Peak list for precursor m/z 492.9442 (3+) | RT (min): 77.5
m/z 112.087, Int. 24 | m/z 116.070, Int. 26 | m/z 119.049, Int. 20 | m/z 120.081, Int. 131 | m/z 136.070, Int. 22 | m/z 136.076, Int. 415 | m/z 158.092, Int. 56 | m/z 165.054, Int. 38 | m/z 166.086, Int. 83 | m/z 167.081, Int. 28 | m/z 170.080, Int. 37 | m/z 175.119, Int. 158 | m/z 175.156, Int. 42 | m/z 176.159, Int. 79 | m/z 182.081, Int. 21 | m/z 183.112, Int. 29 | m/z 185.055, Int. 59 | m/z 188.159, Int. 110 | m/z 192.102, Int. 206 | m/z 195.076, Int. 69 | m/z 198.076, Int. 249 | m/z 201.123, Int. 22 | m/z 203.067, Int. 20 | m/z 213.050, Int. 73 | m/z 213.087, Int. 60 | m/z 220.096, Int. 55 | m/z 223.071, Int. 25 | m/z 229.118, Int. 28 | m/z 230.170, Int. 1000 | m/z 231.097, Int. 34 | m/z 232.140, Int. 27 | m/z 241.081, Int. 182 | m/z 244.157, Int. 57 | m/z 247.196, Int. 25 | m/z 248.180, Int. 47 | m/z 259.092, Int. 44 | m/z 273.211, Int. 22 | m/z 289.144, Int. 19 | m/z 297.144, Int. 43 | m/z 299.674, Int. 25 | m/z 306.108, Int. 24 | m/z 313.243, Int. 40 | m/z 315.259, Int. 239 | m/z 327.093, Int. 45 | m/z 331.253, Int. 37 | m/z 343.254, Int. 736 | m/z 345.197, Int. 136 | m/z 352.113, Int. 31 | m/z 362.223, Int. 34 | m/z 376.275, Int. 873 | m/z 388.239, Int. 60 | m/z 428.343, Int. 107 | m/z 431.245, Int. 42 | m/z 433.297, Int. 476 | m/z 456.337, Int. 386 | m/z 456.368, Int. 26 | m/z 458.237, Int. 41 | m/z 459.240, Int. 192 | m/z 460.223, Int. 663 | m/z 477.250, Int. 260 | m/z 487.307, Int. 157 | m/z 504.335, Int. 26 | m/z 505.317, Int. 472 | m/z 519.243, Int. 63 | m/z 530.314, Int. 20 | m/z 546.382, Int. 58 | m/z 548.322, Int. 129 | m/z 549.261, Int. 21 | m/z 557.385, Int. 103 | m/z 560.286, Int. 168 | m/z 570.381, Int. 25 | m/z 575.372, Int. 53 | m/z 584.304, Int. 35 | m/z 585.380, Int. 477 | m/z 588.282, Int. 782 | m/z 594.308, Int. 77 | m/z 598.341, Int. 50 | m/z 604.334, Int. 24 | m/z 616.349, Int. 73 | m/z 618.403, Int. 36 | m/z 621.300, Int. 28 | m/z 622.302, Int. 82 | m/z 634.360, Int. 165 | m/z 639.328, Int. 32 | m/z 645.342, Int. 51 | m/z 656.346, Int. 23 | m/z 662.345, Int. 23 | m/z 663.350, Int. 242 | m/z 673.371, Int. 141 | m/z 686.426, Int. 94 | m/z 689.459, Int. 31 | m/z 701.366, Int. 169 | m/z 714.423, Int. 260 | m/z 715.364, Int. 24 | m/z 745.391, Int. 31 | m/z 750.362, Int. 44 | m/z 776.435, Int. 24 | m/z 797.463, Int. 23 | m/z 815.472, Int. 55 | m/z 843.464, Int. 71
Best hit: (tmt)-LIEEEEEK(tmt) (80%) or (tmt)-LLEEEEEK(tmt) (20%)
Annotated peaks (first sequence):
| m/z | ion |
|---|---|
| 376.28 | y(1) |
| 505.32 | y(2) |
| 634.36 | y(3) |
| 343.25 | b(1) |
| 456.34 | b(2) |
| 585.38 | b(3) |
| 714.42 | b(4) |
| 843.46 | b(5) |
| 487.31 | y(2)-18 |
| 244.16 | y(2)-18^2+ |
| 616.35 | y(3)-18 |
| 745.39 | y(4)-18 |
| 315.26 | a(1) |
| 428.34 | a(2) |
| 557.39 | a(3) |
| 686.43 | a(4) |
| 815.47 | a(5) |
| 230.17 | whole tag |

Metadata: The sample under study is from Homo sapiens. Experimental condition: strain: KKU-213; material: biliary tract cancer cells; extract: whole proteome. Protease: trypsin. Instrument for these spectra: Q Exactive.